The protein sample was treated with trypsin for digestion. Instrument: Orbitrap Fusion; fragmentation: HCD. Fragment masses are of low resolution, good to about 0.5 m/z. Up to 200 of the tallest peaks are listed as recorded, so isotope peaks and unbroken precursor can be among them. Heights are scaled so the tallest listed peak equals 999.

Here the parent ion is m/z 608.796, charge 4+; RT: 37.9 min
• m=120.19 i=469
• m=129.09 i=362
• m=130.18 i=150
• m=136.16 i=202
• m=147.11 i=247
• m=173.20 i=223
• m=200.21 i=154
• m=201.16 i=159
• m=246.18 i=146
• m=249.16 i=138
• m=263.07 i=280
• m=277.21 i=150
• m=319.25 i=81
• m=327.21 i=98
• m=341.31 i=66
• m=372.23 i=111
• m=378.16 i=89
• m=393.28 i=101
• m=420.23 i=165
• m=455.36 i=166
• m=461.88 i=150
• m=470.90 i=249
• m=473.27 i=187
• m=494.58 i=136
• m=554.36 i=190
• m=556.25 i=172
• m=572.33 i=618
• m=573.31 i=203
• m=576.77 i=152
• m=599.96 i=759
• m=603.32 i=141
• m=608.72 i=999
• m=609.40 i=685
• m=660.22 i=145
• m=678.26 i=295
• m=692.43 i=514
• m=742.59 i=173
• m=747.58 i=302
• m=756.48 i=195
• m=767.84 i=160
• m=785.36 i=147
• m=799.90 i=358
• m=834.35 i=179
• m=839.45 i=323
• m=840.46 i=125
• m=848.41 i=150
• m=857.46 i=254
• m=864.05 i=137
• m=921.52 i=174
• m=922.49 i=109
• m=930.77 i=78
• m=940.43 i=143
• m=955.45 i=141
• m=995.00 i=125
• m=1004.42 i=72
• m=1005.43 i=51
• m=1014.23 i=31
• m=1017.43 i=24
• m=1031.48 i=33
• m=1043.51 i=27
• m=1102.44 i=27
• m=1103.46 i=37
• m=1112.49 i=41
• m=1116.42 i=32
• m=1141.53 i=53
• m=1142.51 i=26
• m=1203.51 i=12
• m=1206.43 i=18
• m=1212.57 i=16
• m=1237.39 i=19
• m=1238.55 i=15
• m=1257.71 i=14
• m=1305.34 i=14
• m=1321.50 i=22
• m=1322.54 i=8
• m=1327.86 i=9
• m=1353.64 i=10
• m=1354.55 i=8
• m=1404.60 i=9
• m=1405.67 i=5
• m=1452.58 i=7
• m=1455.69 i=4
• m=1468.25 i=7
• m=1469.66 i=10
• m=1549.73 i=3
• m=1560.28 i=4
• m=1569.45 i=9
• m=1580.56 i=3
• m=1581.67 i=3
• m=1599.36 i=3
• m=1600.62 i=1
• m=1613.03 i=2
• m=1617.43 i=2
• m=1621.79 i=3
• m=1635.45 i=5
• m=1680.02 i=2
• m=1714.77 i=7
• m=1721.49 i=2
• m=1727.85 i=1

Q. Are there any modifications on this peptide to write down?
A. Yep: oxidation on M16.

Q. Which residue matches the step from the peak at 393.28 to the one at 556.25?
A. The difference is 162.97, which corresponds to tyrosine (Y), residue mass 163.06.

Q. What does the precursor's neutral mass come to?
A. Evaluating 4 × (m/z − 1.00728) gives 2431.155 Da.

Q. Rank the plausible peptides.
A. KGSVTVFDSQGNAHDM(+15.99)SVYFVK
Chance of being right: 0.99

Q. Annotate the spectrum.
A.
- Imm-F, 120.19
- y1-H2O, 129.09
- Imm-Y, 136.16
- y1, 147.11
- y2, 246.18
- b4, 372.23
- y3, 393.28
- b5-H2O, 455.36
- b5, 473.27
- y4, 556.25
- b6, 572.33
- b6 isotope, 573.31
- y12++, 692.43
- y6, 742.59
- y13-H2O++, 747.58
- y13++, 756.48
- y14++, 799.90
- b8, 834.35
- y15-H2O++, 848.41
- y15++, 857.46
- b9, 921.52
- b9 isotope, 922.49
- y8, 1004.42
- y8 isotope, 1005.43
- y9, 1141.53
- y9 isotope, 1142.51
- y10, 1212.57

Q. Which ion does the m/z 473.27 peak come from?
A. You are looking at b5 at m/z 473.27, which corresponds to the first 5 residues (KGSVT), charge 1+.

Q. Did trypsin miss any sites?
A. 1, located after K1.